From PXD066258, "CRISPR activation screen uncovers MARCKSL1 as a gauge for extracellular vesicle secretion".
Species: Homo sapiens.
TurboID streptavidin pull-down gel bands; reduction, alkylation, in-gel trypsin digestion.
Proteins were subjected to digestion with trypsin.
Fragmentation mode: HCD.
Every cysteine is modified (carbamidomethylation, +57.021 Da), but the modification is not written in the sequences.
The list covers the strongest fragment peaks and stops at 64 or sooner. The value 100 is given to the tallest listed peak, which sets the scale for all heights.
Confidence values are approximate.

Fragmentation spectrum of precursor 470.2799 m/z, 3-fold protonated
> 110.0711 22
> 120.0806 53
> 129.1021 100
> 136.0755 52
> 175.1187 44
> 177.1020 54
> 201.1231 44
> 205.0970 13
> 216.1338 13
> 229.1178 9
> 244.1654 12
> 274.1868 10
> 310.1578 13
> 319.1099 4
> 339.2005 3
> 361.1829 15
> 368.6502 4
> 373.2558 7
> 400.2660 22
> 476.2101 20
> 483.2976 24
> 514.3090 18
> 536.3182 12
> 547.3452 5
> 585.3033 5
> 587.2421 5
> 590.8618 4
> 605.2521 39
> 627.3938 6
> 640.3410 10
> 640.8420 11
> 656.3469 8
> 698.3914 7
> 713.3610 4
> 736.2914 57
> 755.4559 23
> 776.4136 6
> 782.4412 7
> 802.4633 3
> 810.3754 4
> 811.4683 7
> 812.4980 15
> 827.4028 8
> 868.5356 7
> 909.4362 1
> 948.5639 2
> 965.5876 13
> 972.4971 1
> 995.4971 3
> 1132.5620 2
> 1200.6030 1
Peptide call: DLSKPIGALNPKR 99%
Modifications: none
Molecular formula: C62H109N19O18
Intensity explained: 28%
Precursor neutral mass: 1407.818 Da
Annotated peaks:
175.1187: y1
201.1231: a2
483.2976: y9++
755.4559: y7
400.2660: y3
514.3090: y4
965.5876: y9
229.1178: b2
782.4412: b8
868.5356: y8
627.3938: y5
547.3452: y10++
590.8618: y11++
339.2005: int PIGA
948.5639: y9-NH3